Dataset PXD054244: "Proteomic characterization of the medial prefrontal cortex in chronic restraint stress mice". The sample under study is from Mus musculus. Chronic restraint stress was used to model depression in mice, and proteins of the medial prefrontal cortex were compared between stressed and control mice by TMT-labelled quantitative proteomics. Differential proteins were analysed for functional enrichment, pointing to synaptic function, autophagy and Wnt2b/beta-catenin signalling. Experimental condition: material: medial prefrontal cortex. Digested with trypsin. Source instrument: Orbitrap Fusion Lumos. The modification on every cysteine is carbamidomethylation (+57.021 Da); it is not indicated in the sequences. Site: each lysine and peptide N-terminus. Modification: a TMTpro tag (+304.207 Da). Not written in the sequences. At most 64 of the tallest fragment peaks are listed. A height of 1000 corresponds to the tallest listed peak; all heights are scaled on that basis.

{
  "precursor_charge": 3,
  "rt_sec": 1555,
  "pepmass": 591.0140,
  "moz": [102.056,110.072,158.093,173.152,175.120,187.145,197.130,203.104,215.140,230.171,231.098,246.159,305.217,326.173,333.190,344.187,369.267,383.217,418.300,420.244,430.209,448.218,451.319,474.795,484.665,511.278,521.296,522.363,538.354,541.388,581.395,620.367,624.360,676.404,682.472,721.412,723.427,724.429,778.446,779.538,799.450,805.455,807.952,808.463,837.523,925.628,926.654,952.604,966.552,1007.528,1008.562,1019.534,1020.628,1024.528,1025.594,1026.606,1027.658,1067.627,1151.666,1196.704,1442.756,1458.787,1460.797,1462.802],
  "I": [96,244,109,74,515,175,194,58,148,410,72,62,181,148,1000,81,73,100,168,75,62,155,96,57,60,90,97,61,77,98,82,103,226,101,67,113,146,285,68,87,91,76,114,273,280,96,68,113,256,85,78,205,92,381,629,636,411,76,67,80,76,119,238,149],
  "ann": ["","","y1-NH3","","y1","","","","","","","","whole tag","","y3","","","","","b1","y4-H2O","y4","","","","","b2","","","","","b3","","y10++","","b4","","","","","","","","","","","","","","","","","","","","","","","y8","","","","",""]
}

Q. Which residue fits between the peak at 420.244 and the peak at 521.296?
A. The step is 101.052; threonine (T) has residue mass 101.048 and matches it.

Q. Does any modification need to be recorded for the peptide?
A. No, none to report.

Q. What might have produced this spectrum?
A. DTVTIGKDGTR
Probability: 0.99
Not ruled out: nothing close

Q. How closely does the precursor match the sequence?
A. m/z (calc) = 591.0117; error = +3.9 ppm.

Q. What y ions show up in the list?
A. y1, y3, y4, y8 and y10.

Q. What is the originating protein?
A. DmX-like protein 2 (Dmxl2, Q8BPN8), residues 1407 to 1417.

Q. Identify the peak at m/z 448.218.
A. Ion: y4. m/z: 448.218. Corresponds to the last 4 residues (DGTR), charge 1+.